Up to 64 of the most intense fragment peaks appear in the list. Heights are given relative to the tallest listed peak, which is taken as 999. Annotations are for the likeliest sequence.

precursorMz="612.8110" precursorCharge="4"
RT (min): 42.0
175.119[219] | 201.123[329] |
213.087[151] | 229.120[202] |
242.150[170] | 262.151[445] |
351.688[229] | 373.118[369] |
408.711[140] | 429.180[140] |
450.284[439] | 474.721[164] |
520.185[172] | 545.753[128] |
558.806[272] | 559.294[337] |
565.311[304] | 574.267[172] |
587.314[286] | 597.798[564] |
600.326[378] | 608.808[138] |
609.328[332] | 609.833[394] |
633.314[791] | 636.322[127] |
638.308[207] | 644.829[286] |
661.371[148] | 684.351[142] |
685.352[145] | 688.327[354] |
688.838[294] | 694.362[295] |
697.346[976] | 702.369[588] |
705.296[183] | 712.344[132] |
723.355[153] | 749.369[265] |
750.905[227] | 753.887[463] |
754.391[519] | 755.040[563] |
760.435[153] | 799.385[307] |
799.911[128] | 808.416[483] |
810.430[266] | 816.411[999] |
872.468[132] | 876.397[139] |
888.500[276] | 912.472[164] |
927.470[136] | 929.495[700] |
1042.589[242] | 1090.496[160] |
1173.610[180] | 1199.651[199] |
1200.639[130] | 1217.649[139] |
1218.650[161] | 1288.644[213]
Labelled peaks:
450.284,y3 +RFK
565.311,y4 +D
702.369,y5 +H
351.688,y5^2+
816.411,y6 +N
408.711,y6^2+
929.495,y7 +L
1042.589,y8 +L
1173.610,y9 +M
587.314,y9^2+
1288.644,y10 +D
644.829,y10^2+
694.362,y11^2+ +V
750.905,y12^2+ +L
808.416,y13^2+ +D
872.468,y14^2+ +K
684.351,y16^3+ +C(+57.02)F
755.040,y18^3+ +PD
705.296,b5
474.721,b7^2+ +KD
638.308,b10^2+ +LVD
685.352,y5-NH3
799.385,y6-NH3
912.472,y7-NH3
636.322,y10-NH3^2+
799.911,y13-NH3^2+
201.123,internal DL-CO
213.087,internal PD
229.120,internal DL
373.118,internal PDC(+57.02)
520.185,internal PDC(+57.02)F
Matches:
#1 (+57.02)-KPDC(+57.02)FKDLVDMLLNHDRFK (possible, 45%)
#2 K(+57.02)PDC(+57.02)FKDLVDMLLNHDRFK (unlikely, 15%)
#3 KPD(+57.02)C(+57.02)FKDLVDMLLNHDRFK (unlikely, 10%)
#4 something else (unlikely, 30%)
Precursor neutral mass: 2447.215 Da

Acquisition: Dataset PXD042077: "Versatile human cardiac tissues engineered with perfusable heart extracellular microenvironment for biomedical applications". The sample was obtained from Sus scrofa domesticus. Sample details: material: decellularized heart extracellular matrix hydrogel. Peptides were generated by digestion with trypsin. Instrument used: Q Exactive HF. Fragmentation used: HCD.